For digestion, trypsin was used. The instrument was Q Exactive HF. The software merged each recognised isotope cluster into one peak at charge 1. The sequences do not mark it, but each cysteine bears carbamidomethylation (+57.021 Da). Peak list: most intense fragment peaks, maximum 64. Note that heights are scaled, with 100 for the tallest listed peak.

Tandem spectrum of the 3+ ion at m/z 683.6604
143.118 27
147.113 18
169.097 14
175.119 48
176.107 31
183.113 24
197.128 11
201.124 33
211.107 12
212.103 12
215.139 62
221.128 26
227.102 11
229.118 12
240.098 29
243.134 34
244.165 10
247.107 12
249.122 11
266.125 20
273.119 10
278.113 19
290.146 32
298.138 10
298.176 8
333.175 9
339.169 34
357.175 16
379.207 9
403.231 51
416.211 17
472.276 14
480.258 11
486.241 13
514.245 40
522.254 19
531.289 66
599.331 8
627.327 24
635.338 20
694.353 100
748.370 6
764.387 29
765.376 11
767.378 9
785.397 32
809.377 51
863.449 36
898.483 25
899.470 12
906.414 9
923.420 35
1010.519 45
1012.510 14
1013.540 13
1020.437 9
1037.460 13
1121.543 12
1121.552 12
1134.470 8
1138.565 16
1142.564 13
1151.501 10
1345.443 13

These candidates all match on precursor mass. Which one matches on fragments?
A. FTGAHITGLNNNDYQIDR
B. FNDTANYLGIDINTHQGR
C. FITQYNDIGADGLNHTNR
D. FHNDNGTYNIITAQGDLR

FTGAHITGLNNNDYQIDR, labeled A. For the b and y ions, the match counts are 15 for A, 1 for B, 2 for C and 2 for D.

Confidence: very likely
Annotation: 175.119 -> y1; 290.146 -> y2; 403.231 -> y3; 531.289 -> y4; 694.353 -> y5; 809.377 -> y6; 923.420 -> y7; 1037.460 -> y8; 1151.501 -> y9; 249.122 -> b2; 514.245 -> b5; 627.327 -> b6; 785.397 -> b8; 898.483 -> b9; 1012.510 -> b10; 273.119 -> y2-NH3; 339.169 -> y5-NH3++; 1020.437 -> y8-NH3; 1134.470 -> y9-NH3; 767.378 -> b8-H2O; 221.128 -> a2; 599.331 -> a6; 197.128 -> int(IT-H2O); 201.124 -> int(ID-CO); 215.139 -> int(IT); 229.118 -> int(ID); 266.125 -> int(GAH); 357.175 -> int(QID); 379.207 -> int(GAHI)